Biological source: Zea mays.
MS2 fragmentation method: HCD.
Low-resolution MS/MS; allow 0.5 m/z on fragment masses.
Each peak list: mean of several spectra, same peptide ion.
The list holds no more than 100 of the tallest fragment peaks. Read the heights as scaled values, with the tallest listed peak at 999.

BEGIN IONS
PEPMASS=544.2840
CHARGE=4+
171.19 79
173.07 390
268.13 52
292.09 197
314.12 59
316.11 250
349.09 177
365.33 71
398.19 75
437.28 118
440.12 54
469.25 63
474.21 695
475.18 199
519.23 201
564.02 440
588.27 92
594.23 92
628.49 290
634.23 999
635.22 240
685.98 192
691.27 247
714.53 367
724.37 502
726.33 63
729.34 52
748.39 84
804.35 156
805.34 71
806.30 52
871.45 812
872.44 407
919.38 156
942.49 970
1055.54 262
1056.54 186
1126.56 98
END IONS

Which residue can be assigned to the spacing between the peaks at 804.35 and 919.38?
It works out to 115.03, which fits aspartate (D) (residue mass 115.03).

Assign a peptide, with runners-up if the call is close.
GPHGIGDLGDEALAFLHWLR (99%)

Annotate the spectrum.
b3 = 292.09, b4 = 349.09, y3 = 474.21, y3 13C = 475.18, b6 = 519.23, y9^2 = 564.02, y4-NH3 = 594.23, y10^2 = 628.49, b7 = 634.23, b7 13C = 635.22, y11^2 = 685.98, y12^2 = 714.53, y5 = 724.37, b15^2 = 726.33, b8-H2O = 729.34, b9 = 804.35, b9 13C = 805.34, y6 = 871.45, y6 13C = 872.44, b10 = 919.38, y7 = 942.49, y8 = 1055.54, y8 13C = 1056.54, y9 = 1126.56

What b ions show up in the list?
b3, b4, b6, b7, b9, b10 and b15.

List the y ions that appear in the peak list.
y3, y5, y6, y7, y8, y9, y10, y11 and y12.

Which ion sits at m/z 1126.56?
At m/z 1126.56 the ion is y9, which denotes the last 9 residues (ALAFLHWLR), charge 1+.